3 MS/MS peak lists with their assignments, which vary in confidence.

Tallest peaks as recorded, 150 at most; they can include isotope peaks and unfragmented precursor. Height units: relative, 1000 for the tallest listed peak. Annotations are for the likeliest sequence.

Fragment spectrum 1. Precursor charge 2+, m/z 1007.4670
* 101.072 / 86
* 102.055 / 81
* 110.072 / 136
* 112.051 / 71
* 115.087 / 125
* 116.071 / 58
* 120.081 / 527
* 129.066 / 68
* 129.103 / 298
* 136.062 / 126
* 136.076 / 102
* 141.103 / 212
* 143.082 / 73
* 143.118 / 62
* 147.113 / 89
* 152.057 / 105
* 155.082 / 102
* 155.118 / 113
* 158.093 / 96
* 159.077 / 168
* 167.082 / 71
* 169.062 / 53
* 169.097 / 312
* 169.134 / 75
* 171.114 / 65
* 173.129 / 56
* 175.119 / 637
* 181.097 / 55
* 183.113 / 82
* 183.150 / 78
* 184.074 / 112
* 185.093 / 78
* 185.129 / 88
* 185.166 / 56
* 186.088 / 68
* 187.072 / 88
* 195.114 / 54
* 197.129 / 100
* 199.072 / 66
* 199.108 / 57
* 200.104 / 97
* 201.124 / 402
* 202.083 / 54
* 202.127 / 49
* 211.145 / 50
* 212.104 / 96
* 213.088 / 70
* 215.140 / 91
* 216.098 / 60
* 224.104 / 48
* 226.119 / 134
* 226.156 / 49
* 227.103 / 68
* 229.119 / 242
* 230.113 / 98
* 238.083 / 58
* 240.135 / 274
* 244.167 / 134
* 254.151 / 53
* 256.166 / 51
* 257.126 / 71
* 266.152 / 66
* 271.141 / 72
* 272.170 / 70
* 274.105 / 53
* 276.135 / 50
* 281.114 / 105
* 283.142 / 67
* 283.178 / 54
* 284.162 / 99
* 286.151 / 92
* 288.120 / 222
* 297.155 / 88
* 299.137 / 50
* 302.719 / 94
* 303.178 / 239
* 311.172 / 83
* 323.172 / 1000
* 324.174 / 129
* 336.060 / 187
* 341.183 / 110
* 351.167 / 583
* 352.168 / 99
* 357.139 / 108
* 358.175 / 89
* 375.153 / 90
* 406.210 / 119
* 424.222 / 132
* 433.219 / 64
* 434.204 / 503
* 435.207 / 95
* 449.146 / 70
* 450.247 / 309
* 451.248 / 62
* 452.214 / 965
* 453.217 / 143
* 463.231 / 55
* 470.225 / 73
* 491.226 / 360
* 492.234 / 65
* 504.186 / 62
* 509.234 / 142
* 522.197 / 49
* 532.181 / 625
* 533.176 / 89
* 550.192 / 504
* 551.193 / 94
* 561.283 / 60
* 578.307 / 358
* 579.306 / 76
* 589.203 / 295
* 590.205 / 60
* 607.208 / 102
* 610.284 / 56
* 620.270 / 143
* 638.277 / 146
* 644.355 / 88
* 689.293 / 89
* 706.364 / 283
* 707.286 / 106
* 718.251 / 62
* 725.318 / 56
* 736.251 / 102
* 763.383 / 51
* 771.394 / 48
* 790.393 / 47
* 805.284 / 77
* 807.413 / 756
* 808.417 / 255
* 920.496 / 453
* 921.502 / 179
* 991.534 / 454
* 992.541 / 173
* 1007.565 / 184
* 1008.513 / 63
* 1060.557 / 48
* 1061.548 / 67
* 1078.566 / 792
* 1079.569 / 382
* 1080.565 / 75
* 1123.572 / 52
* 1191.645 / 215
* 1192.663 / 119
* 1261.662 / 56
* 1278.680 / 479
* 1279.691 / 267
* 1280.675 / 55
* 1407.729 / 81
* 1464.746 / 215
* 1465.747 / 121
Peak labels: 175.119 [y1], 303.178 [y2], 450.247 [y3], 578.307 [y4], 706.364 [y5], 807.413 [y6], 920.496 [y7], 991.534 [y8], 1078.566 [y9], 1191.645 [y10], 1278.680 [y11], 1407.729 [y12], 1464.746 [y13], 169.062 [b2], 336.060 [b3], 449.146 [b4], 550.192 [b5], 607.208 [b6], 736.251 [b7], 158.093 [y1-NH3], 286.151 [y2-NH3], 433.219 [y3-NH3], 561.283 [y4-NH3], 790.393 [y6-NH3], 1060.557 [y9-H2O], 1061.548 [y9-NH3], 1261.662 [y11-NH3], 238.083 [b3-H3PO4], 351.167 [b4-H3PO4], 452.214 [b5-H3PO4], 532.181 [b5-H2O], 509.234 [b6-H3PO4], 589.203 [b6-H2O], 638.277 [b7-H3PO4], 718.251 [b7-H2O], 725.318 [b8-H3PO4], 805.284 [b8-H2O], 522.197 [a5], 159.077 [internal TG], 173.129 [internal SL-CO], 183.113 [internal SL-H2O], 185.129 [internal AL], 187.072 [internal GE], 197.129 [internal LT-H2O], 201.124 [internal SL], 212.104 [internal TQ-H2O], 215.140 [internal LT], 230.113 [internal TQ], 257.126 [internal QQ], 274.105 [internal GES], 276.135 [internal QF], 288.120 [internal TGE], 358.175 [internal TQQ], 375.153 [internal TGES], 101.072 [immonium Q], 102.055 [immonium E], 120.081 [immonium F], 202.127 [internal SL iso1], 352.168 [b4-H3PO4 iso1], 451.248 [y3 iso1], 453.217 [b5-H3PO4 iso1], 551.193 [b5 iso1], 579.306 [y4 iso1], 590.205 [b6-H2O iso1], 808.417 [y6 iso1], 921.502 [y7 iso1], 992.541 [y8 iso1], 1079.569 [y9 iso1], 1080.565 [y9 iso2], 1279.691 [y11 iso1], 1465.747 [y13 iso1]
Plausible peptides:
  (-17.03)-QGS(+79.97)LTGESLSALTQQFQR 99%
Organism: Neurospora crassa

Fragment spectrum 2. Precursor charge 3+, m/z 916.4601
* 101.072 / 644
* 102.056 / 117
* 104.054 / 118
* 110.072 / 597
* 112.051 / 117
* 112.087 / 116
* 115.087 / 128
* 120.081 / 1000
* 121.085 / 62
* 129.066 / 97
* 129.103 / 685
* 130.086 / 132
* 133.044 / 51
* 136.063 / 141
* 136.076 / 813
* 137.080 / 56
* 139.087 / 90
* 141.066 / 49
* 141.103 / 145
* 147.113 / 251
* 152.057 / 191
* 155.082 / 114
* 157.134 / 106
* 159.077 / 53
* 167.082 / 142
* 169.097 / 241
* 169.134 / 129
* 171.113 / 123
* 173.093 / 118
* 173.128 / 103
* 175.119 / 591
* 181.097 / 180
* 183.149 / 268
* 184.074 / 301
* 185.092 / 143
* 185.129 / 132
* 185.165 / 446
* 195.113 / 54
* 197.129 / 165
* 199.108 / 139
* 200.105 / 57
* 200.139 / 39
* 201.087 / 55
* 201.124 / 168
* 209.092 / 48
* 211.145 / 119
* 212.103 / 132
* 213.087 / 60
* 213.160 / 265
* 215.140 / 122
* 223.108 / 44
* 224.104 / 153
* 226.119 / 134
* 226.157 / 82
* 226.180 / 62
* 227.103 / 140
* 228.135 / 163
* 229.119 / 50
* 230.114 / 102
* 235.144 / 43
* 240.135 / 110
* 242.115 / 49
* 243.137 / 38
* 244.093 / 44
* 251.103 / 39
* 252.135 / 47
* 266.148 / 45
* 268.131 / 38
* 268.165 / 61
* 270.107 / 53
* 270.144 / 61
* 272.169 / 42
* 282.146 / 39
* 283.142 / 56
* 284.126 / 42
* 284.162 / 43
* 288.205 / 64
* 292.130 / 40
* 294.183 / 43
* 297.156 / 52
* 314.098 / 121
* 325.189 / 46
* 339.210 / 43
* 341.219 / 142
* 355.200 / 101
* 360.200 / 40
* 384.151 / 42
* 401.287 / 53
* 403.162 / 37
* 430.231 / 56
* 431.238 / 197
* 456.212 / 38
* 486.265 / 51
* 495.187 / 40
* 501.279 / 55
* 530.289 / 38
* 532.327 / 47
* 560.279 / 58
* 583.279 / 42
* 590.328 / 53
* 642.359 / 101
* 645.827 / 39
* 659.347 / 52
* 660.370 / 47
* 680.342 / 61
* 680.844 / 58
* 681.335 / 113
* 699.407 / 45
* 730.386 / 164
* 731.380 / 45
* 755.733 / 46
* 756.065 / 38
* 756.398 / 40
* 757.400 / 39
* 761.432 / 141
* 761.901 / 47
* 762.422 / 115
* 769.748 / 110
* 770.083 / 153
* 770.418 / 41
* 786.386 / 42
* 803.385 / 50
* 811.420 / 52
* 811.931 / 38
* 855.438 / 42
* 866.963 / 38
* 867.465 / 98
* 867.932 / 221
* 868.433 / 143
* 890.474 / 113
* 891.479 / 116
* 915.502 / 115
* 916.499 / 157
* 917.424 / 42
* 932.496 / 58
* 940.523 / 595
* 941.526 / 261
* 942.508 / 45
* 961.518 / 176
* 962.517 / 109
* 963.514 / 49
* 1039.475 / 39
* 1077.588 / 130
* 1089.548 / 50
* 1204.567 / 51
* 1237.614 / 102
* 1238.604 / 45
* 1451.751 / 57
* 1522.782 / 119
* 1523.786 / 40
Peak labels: 175.119 [y1], 360.200 [y3], 431.238 [y4], 560.279 [y5], 659.347 [y6], 730.386 [y7], 940.523 [y9], 1077.588 [y10], 1237.614 [y11], 1451.751 [y13], 1522.782 [y14], 761.901 [y14(2+)], 811.420 [y15(2+)], 932.496 [y17(2+)], 213.160 [b2], 341.219 [b3], 530.289 [y10-H2O(2+)], 185.165 [a2], 270.107 [internal PGD], 283.142 [internal QPG], 325.189 [internal VQP], 384.151 [internal PGDN], 101.072 [immonium Q], 102.056 [immonium E], 110.072 [immonium H], 112.087 [immonium R-NH3], 133.044 [immonium C(cam)], 941.526 [y9 iso1], 1523.786 [y14 iso1]
Plausible peptides:
  IVQPGDNC(+57.02)ELVATLC(+57.02)HPIAVEAGQR 99%
Organism: Neurospora crassa

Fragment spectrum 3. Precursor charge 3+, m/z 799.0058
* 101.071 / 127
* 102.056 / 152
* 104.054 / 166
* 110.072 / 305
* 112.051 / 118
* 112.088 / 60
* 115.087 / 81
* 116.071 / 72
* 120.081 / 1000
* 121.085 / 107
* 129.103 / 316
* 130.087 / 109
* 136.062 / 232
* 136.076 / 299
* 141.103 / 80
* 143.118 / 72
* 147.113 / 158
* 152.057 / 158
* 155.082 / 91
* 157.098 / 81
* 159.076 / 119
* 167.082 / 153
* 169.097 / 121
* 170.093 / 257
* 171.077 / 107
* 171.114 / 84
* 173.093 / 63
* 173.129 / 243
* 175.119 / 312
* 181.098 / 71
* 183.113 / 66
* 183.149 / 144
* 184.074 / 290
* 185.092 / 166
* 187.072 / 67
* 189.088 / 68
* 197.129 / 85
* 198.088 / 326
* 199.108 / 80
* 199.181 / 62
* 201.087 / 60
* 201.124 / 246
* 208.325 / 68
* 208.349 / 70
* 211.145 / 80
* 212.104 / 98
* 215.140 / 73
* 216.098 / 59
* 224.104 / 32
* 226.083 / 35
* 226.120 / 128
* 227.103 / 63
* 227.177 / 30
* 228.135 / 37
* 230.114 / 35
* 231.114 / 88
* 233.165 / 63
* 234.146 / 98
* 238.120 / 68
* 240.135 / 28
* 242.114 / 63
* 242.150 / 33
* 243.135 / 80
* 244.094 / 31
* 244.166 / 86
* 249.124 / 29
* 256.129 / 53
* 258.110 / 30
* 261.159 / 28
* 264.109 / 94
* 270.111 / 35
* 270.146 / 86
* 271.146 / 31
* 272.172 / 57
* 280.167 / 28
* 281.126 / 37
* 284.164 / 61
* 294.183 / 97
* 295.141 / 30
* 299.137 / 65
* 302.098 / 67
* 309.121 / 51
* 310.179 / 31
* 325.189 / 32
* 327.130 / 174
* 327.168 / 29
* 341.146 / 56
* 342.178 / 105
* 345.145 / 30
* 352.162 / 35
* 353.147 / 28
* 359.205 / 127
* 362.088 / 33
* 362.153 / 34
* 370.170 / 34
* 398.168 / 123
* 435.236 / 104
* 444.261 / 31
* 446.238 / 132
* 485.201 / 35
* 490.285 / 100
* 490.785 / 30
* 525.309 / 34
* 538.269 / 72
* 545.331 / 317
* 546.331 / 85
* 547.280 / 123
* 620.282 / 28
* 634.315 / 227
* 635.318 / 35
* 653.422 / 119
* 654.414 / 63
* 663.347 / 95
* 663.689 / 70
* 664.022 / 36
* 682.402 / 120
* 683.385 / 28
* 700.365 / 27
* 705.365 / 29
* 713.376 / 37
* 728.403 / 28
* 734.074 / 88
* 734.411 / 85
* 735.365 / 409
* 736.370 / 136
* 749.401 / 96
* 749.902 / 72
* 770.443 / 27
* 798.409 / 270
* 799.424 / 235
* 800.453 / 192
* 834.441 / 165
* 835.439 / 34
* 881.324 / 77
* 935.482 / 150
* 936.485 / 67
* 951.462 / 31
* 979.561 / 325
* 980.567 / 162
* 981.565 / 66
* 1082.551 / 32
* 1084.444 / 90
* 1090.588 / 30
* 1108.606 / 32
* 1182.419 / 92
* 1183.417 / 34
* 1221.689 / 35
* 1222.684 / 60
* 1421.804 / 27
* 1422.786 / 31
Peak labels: 175.119 [y1], 359.205 [y3], 446.238 [y4], 547.280 [y5], 634.315 [y6], 735.365 [y7], 834.441 [y8], 935.482 [y9], 1082.551 [y10], 362.088 [b3], 881.324 [b7], 1182.419 [b10], 342.178 [y3-NH3], 264.109 [b3-H3PO4], 620.282 [b6-H3PO4], 485.201 [b9-H3PO4(2+)], 1084.444 [b10-H3PO4], 302.098 [internal ADD], 102.056 [immonium E], 104.054 [immonium M], 110.072 [immonium H], 112.088 [immonium R-NH3], 120.081 [immonium F], 136.076 [immonium Y], 121.085 [immonium F iso1], 635.318 [y6 iso1], 736.370 [y7 iso1], 835.439 [y8 iso1], 936.485 [y9 iso1], 1183.417 [b10 iso1]
Plausible peptides:
  S(+79.97)GHLENYADDMFTVTSTSPSR 70%
  SGHLENY(+79.97)ADDMFTVTSTSPSR 20%
The site of the modification is ambiguous.
Organism: Neurospora crassa

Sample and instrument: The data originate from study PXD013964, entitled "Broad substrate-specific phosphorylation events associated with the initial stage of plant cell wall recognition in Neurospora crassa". Source organism: Neurospora crassa. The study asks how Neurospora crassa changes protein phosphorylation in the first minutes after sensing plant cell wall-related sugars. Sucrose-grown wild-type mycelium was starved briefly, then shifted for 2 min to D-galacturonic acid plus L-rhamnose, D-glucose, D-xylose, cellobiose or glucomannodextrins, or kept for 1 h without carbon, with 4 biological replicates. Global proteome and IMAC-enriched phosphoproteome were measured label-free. The digest was prepared with trypsin. Run on Q Exactive.